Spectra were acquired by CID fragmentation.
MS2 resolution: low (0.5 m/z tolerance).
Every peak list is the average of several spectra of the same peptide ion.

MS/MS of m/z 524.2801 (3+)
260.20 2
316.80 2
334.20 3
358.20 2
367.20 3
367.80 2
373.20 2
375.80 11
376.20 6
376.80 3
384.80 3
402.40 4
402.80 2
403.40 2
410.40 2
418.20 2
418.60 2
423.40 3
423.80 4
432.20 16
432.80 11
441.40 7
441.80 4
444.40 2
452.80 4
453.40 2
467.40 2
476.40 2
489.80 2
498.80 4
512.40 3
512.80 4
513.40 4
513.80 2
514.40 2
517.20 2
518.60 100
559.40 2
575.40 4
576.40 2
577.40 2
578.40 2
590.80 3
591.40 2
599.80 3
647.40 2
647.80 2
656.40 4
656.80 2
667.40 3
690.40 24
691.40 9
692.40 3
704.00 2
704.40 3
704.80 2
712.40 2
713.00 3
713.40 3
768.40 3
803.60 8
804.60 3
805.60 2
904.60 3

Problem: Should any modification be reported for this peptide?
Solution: No modification to report.

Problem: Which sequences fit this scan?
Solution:
* GVHSSQATLDMALLK - 99%

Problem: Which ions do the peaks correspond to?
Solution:
518.60 precursor-H2O+++
690.40 y(6)
432.20 b(9)-H2O++
375.80 b(8)-H2O++
691.40 y(6) iso1
803.60 y(7)
441.40 b(9)++
656.40 b(13)++
575.40 y(5)
498.80 b(10)++
452.80 y(8)++
402.40 y(7)++
713.00 b(14)++
384.80 b(8)++
804.60 y(7) iso1
768.40 b(8)
904.60 y(8)
667.40 b(7)
334.20 b(7)++
260.20 y(2)
373.20 y(3)
576.40 y(5) iso1